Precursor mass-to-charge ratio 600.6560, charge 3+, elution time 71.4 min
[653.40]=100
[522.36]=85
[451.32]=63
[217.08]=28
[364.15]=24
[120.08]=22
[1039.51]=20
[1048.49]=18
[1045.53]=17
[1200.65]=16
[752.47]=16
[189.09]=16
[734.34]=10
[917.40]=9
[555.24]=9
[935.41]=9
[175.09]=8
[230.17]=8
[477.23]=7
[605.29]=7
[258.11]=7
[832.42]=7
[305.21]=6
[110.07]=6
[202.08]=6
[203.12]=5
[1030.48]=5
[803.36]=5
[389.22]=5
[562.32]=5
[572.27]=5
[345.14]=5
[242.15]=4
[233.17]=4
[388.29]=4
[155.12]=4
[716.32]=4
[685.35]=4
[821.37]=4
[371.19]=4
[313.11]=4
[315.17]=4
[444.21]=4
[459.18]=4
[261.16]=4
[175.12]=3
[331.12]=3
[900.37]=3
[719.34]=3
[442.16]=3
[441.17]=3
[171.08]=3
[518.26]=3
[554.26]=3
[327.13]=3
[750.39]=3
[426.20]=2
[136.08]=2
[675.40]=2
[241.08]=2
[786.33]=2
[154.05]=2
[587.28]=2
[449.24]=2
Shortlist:
#1 SEFLQESNLVMAK[TMTpro], probability 0.99
Mass error: +0.1 ppm
Cleavages seen: 11 of 12
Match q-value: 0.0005
Source protein: Tetratricopeptide repeat protein 7B (Ttc7b, A0A8I6A7F1)
Position in protein: 93-105
What each peak is: {"451.32": "y1", "522.36": "y2", "653.40": "y3", "752.47": "y4", "217.08": "b2", "364.15": "b3", "477.23": "b4", "605.29": "b5", "734.34": "b6", "821.37": "b7", "935.41": "b8", "1048.49": "b9", "587.28": "b5-H2O", "716.32": "b6-H2O", "803.36": "b7-H2O", "917.40": "b8-H2O", "1030.48": "b9-H2O", "189.09": "a2", "449.24": "a4", "202.08": "int(SN)", "233.17": "int(FL-CO)", "242.15": "int(LQ)", "258.11": "int(QE)", "261.16": "int(FL)", "313.11": "int(ESN-H2O)", "315.17": "int(SNL)", "327.13": "int(QES-H2O)", "331.12": "int(ESN)", "345.14": "int(QES)", "371.19": "int(LQE)", "389.22": "int(FLQ)", "444.21": "int(ESNL)", "459.18": "int(QESN)", "518.26": "int(EFLQ)", "120.08": "immonium F", "305.21": "cleaved tag"}

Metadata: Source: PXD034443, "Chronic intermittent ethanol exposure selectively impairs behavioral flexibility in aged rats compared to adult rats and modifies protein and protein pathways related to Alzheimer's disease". Sample from Rattus norvegicus. Digest: trypsin. Tandem mass spectra were obtained on Q Exactive HF.